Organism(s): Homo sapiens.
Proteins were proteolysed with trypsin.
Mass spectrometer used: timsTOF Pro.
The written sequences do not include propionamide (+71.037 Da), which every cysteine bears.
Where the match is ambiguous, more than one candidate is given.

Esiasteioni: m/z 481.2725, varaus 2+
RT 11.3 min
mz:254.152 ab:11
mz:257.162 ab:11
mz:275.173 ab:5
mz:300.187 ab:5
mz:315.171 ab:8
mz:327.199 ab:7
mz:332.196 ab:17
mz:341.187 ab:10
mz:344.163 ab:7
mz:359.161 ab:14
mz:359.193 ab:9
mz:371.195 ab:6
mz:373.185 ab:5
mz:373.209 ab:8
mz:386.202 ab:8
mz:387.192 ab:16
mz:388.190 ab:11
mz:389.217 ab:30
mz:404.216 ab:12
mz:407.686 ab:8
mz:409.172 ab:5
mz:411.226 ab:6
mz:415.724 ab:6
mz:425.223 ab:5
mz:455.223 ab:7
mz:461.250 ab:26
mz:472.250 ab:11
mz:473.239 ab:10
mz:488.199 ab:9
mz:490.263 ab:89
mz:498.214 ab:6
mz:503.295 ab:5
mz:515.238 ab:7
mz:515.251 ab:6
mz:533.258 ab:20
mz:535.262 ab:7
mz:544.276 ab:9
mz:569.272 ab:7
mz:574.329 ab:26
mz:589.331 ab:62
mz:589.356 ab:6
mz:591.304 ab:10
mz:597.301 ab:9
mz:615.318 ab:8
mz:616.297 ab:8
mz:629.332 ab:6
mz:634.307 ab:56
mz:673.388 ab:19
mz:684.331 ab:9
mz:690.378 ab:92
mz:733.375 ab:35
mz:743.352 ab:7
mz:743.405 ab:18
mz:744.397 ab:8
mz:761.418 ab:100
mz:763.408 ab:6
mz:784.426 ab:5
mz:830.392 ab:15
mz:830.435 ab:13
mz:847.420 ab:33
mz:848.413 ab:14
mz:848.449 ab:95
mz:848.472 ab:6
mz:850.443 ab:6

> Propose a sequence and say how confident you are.
* LSATVTGGQK | 0.99

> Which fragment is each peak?
| m/z | ion |
|---|---|
| 275.173 | y2 |
| 332.196 | y3 |
| 389.217 | y4 |
| 490.263 | y5 |
| 589.331 | y6 |
| 690.378 | y7 |
| 761.418 | y8 |
| 848.449 | y9 |
| 373.209 | b4 |
| 257.162 | y2-H2O |
| 315.171 | y3-NH3 |
| 472.250 | y5-H2O |
| 473.239 | y5-NH3 |
| 743.405 | y8-H2O |
| 744.397 | y8-NH3 |
| 830.435 | y9-H2O |
| 415.724 | y9-H2O²⁺ |
| 254.152 | b3-H2O |
| 359.193 | internal-SATV |

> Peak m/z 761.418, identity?
The ion y8 accounts for m/z 761.418: the last 8 residues (ATVTGGQK), charge 1+.

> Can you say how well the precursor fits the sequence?
Referenced to the computed m/z of 481.2693, the error is +6.7 ppm.

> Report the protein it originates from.
Myelin proteolipid protein (PLP1, P60201), residues 113 to 122.